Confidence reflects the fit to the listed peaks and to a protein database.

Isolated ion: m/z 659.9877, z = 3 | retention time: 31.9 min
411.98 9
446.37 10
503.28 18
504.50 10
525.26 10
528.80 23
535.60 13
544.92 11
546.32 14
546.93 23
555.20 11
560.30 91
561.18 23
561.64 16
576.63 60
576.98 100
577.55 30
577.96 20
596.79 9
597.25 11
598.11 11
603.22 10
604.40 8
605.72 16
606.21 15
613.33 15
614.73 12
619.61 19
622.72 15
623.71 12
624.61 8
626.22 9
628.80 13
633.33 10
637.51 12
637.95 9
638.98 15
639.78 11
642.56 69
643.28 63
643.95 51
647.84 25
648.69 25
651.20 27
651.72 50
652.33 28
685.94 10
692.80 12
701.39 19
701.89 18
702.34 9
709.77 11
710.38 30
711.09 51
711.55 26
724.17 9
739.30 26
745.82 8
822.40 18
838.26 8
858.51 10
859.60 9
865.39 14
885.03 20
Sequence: ATEADSTFFSVSSSDLVSK
Estimated probability: 65%
Other contenders: none in contention
Measured neutral mass: 1976.941 Da
Peak labels: y4 = 446.37, y12++ = 651.72, y14++ = 745.82, y8 = 822.40

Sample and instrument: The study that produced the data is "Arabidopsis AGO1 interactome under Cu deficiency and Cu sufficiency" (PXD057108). Species of origin: Arabidopsis thaliana. Conditions of this sample: strain: Col-0; material: seedlings; time: 12 days growth; extract: Strep-Tactin affinity purification of TST-AGO1 complexes. Digest: trypsin. The fragmentation method was CID, and the measurements were made on Orbitrap Fusion. Low-resolution MS/MS; allow 0.5 m/z on fragment masses.